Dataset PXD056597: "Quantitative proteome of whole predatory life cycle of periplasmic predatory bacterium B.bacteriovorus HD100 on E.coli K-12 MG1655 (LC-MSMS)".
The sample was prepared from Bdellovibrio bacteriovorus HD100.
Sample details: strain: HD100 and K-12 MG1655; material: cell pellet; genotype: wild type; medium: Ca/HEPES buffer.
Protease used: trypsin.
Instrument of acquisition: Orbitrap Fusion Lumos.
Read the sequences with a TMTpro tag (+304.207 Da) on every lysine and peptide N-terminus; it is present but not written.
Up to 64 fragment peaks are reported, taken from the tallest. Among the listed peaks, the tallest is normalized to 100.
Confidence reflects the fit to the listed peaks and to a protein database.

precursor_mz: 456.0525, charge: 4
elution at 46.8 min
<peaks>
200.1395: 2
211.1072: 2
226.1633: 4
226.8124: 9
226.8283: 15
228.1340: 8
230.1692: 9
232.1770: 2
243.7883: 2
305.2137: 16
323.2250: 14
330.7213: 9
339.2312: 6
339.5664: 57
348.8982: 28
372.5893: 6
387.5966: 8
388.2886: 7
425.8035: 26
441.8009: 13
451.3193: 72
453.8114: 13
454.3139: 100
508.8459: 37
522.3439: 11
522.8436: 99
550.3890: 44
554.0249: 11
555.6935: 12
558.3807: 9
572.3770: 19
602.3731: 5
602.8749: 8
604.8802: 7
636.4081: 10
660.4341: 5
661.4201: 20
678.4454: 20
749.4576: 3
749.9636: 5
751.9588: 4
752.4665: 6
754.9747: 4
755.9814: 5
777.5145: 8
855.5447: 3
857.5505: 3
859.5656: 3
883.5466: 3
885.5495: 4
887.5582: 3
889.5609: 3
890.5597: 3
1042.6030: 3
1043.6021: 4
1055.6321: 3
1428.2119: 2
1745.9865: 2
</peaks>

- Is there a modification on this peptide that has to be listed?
  No, there is none to report.

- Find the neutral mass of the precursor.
  Neutral mass = 4 × (m/z − 1.00728) = 1820.181 Da.

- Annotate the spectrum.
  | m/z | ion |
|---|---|
| 451.3193 | y1 |
| 226.1633 | y1++ |
| 550.3890 | y2 |
| 678.4454 | y3 |
| 777.5145 | y4 |
| 425.8035 | b2++ |
| 454.3139 | b3++ |
| 522.8436 | b4++ |
| 348.8982 | b4+++ |
| 572.3770 | b5++ |
| 636.4081 | b6++ |
| 660.4341 | y3-H2O |
| 661.4201 | y3-NH3 |
| 200.1395 | internal VQ-CO |
| 228.1340 | internal VQ |
| 305.2137 | intact tag |

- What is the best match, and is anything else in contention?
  {"LKGHVQVK": "confident, 99%"}

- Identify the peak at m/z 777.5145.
  The ion y4 gives the peak at m/z 777.5145; it corresponds to the last 4 residues (VQVK), charge 1+.

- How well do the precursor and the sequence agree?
  Using the theoretical m/z of 456.0527, one obtains an error of -0.5 ppm.